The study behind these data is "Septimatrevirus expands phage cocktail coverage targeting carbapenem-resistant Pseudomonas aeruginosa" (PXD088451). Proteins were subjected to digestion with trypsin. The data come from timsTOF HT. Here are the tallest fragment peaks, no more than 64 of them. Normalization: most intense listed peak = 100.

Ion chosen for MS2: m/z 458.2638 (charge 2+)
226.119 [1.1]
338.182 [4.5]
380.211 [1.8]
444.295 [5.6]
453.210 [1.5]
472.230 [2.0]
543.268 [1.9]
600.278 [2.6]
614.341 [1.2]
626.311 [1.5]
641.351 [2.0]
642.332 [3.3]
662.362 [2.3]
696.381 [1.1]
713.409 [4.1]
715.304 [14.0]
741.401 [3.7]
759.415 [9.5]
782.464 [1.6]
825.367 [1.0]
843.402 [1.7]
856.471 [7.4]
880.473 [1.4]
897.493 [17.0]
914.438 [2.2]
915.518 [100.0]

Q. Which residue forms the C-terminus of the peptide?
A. Arginine, written R.

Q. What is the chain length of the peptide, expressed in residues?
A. It contains 7 residues.

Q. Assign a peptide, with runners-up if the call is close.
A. {"RPW[Dioxidation]AVVR": "90%"}

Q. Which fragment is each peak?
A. y6++ 380.211; y4+ 444.295; b3+ 472.230; b4+ 543.268; a5+ 614.341; b5+ 642.332; y5+ 662.362; a6+ 713.409; b6+ 741.401; y6+ 759.415; p+ 915.518

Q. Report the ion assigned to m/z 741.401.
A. m/z 741.401 is labelled b6+, which refers to the first 6 residues (RPWAVV), charge 1+.

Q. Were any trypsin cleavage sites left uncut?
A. It has none.